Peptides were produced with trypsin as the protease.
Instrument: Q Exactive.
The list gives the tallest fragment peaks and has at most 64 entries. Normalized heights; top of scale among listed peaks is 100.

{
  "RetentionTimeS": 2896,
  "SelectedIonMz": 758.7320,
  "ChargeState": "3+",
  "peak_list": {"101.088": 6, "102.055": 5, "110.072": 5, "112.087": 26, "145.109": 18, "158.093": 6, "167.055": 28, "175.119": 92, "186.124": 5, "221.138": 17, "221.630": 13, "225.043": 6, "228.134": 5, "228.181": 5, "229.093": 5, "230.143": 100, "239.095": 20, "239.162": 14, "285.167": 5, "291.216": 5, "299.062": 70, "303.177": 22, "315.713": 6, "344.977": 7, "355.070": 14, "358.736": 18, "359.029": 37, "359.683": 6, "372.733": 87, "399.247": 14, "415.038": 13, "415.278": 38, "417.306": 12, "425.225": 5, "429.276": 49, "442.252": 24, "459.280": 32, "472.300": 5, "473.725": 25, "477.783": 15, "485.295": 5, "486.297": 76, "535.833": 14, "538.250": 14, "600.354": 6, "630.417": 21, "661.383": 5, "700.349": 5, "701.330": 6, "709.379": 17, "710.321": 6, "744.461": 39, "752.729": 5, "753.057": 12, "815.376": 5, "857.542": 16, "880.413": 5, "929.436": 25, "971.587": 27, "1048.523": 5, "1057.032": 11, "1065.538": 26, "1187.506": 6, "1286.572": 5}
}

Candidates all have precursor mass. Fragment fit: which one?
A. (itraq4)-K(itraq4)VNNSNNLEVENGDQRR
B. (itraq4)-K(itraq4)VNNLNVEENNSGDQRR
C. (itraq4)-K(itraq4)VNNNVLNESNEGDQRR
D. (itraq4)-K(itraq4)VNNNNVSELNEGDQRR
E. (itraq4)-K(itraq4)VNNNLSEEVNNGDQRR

It's B: (itraq4)-K(itraq4)VNNLNVEENNSGDQRR.

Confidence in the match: 99%
Fragment annotation: imm. E (102.055) | imm. R-NH3 (112.087) | cleaved tag (145.109) | y1-NH3 (158.093) | y1 (175.119) | y3-NH3++ (221.630) | int(NL) (228.134) | int(NN) (229.093) | y3++ (230.143) | int(QR) (285.167) | b3++ (315.713) | y6++ (359.683) | b4++ (372.733) | b1 (417.306) | b5++ (429.276) | y3-NH3 (442.252) | y3 (459.280) | y8++ (473.725) | b6-NH3++ (477.783) | b6++ (486.297) | b7++ (535.833) | y9++ (538.250) | b8++ (600.354) | b3 (630.417) | y6-H2O (700.349) | y6-NH3 (701.330) | b4 (744.461) | precursor-H2O+++ (752.729) | precursor-NH3+++ (753.057) | y7-NH3 (815.376) | b5 (857.542) | y16++ (929.436) | b6 (971.587) | y10-NH3 (1187.506) | y11-NH3 (1286.572)